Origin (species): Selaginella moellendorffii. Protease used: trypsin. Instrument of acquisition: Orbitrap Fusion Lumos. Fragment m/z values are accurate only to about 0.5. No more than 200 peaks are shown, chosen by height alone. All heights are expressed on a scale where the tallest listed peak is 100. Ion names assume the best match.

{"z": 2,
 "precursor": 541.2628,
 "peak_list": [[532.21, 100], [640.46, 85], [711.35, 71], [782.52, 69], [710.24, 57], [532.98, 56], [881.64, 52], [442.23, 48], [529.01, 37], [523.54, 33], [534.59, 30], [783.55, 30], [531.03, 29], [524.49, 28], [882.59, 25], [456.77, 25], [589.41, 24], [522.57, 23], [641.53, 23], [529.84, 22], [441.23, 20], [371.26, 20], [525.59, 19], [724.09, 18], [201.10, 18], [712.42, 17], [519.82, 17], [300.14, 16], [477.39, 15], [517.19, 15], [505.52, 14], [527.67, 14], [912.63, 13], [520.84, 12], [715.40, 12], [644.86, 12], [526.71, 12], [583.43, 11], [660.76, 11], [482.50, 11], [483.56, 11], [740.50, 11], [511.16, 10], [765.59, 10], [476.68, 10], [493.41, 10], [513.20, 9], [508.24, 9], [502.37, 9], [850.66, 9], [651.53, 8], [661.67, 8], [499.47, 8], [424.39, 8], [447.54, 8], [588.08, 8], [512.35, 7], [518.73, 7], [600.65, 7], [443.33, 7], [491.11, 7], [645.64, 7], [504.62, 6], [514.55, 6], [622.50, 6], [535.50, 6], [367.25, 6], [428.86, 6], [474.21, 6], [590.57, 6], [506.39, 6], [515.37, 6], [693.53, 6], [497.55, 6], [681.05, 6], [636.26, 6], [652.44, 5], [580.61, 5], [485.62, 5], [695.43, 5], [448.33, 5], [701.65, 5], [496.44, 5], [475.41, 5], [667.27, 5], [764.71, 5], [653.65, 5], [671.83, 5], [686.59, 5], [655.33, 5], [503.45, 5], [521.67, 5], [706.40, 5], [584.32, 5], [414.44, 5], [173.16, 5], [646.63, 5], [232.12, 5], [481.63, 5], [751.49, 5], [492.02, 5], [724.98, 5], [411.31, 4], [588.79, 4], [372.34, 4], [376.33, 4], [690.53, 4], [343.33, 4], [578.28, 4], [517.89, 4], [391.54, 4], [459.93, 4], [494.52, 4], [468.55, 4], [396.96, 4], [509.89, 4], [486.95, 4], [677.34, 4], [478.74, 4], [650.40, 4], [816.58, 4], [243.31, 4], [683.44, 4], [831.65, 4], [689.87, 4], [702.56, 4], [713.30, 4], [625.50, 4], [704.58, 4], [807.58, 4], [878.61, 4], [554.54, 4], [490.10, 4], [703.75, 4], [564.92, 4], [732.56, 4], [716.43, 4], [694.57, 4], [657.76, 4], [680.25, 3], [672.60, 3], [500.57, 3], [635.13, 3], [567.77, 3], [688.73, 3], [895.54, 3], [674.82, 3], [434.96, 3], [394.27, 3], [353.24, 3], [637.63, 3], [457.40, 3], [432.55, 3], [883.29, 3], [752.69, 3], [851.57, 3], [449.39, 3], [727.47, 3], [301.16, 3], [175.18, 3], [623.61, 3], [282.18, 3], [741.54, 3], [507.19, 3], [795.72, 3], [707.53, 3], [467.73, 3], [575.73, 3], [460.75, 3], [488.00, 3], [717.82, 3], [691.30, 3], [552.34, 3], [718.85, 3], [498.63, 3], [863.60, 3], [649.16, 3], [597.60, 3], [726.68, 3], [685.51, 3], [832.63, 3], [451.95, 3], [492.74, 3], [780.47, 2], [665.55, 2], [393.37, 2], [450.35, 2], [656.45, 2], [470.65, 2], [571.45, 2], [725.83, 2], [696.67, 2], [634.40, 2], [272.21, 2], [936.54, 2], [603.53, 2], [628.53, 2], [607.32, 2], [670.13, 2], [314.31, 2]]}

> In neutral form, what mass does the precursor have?
First m/z − 1.00728, then × 2: 1080.511 Da.

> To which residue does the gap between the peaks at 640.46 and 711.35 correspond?
That is a gap of 70.89, so it matches alanine (A) (residue mass 71.04).

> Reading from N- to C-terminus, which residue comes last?
Lysine (K).

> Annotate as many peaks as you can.
  367.25 y3 +YGK
  583.43 y5 +TD
  640.46 y6 +G
  711.35 y7 +A
  782.52 y8 +A
  881.64 y9 +V
  441.23 y9^2
  201.10 b2 +AE
  300.14 b3 +V
  371.26 b4 +A
  442.23 b5 +A
  499.47 b6 +G
  715.40 b8 +TD
  532.21 parent-H2O^2
  372.34 b4+i
  443.33 b5+i
  500.57 b6+i
  584.32 y5+i
  641.53 y6+i
  712.42 y7+i
  716.43 b8+i
  783.55 y8+i
  882.59 y9+i

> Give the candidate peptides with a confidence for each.
- AEVAAGTDYGK - 99%

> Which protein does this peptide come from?
adenylate kinase (SELMODRAFT_270406, D8QYR9), residues 110 to 120.